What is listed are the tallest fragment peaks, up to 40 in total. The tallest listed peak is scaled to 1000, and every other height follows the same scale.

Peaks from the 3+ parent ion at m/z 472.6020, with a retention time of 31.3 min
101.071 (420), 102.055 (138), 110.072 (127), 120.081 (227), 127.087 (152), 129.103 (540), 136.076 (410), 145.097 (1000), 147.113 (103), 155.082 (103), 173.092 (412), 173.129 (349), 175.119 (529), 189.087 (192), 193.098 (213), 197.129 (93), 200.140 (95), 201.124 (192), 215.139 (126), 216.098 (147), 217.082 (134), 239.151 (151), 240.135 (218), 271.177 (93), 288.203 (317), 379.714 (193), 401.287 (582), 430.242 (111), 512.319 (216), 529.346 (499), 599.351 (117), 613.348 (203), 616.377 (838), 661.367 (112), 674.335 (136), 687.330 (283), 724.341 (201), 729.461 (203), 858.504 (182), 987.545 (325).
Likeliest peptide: TAQKEELSQLIR
Confidence: confident, 99%
Mods: none
Error: +4.4 ppm
Intensity explained: 67%
Cleavages seen: 9 of 11
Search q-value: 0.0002
Precursor neutral mass: 1414.784 Da
Order not shown by the fragments: T1-A2, Q3-K4
Interpreted peaks: 175.12 (y1); 288.20 (y2); 401.29 (y3); 529.35 (y4); 616.38 (y5); 729.46 (y6); 858.50 (y7); 987.55 (y8); 173.09 (b2); 687.33 (b6); 271.18 (y2-NH3); 512.32 (y4-NH3); 599.35 (y5-NH3); 613.35 (y10-H2O++); 155.08 (b2-H2O); 145.10 (a2); 173.13 (internal LS-CO); 201.12 (internal LS); 216.10 (internal SQ); 101.07 (immonium Q); 102.06 (immonium E)

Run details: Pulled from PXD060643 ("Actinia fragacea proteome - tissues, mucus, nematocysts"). Species: Actinia fragacea. Digestion: trypsin. Instrument: Q Exactive HF (fragmentation by HCD).